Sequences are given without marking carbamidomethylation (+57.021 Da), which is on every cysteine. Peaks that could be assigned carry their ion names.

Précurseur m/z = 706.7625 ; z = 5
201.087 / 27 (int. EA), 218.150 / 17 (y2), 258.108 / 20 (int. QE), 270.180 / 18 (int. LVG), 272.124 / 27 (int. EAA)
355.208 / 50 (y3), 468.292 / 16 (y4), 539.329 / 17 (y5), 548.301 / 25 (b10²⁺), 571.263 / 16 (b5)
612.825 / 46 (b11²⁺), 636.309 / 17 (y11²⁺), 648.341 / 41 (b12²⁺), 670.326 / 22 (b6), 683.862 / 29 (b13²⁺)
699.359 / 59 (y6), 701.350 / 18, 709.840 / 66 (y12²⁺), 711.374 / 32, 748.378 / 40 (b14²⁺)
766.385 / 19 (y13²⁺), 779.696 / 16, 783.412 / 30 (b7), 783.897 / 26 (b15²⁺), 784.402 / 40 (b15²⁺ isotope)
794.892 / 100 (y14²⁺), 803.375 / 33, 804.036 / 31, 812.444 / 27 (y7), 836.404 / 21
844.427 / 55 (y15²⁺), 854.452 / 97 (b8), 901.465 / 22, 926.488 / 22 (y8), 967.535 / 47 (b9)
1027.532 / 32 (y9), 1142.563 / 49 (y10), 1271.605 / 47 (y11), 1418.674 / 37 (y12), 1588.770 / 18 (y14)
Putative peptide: FQSHAVLALQEAAEAYLVGLFEDTNLCAIHAK (confidence 99%)
PTMs: only the fixed ones
Calculated mass: 3528.7711 Da
Error: +1.4 ppm
Bond coverage: 25 of 31
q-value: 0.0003
Measured neutral mass: 3528.776 Da
Order taken from the database: F1-A5, Y16-L17, A31-K32

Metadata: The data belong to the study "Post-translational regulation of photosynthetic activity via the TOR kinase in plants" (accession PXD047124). Organism: Nicotiana benthamiana. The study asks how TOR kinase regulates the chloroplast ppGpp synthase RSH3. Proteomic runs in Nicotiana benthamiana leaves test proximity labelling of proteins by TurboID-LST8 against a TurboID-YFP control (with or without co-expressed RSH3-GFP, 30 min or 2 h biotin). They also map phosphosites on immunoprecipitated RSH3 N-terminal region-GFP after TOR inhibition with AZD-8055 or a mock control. Recorded for this sample: material: leaf; treatment: vehicle (DMSO). Protein digestion was performed with trypsin. Spectra were recorded on Q Exactive using HCD fragmentation.